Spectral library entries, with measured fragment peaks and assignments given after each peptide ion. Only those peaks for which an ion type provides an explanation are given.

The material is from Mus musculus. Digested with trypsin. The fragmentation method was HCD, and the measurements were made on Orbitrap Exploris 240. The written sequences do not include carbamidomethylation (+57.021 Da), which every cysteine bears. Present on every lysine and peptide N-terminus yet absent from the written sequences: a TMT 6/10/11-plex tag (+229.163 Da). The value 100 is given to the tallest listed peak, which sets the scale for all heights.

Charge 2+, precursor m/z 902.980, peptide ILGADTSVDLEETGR
* 112.087,7 (immonium R-NH3)
* 158.092,11 (y1-NH3)
* 175.119,25 (y1)
* 215.114,7 (y2-NH3)
* 230.170,99 (intact tag)
* 232.140,8 (y2)
* 315.259,53 (a1)
* 316.161,10 (y3-NH3)
* 333.188,32 (y3)
* 343.254,75 (b1)
* 428.344,7 (a2)
* 456.339,36 (b2)
* 462.230,24 (y4)
* 513.360,20 (b3)
* 584.397,12 (b4)
* 591.273,6 (y5)
* 699.424,50 (b5)
* 704.357,100 (y6)
* 800.472,11 (b6)
* 819.384,12 (y7)
* 869.493,9 (b7-H2O)
* 887.503,15 (b7)
* 893.972,8 (precursor-H2O^2+)
* 894.475,11 (precursor-H2O^2+ M+1)
* 986.573,8 (b8)
* 1005.485,11 (y9)
* 1101.599,49 (b9)
* 1106.532,57 (y10)
* 1214.683,8 (b10)
* 1221.560,11 (y11)
* 1292.597,8 (y12)
* 1343.725,8 (b11)
* 1349.617,42 (y13)
* 1462.702,56 (y14)
Estimated probability: 99%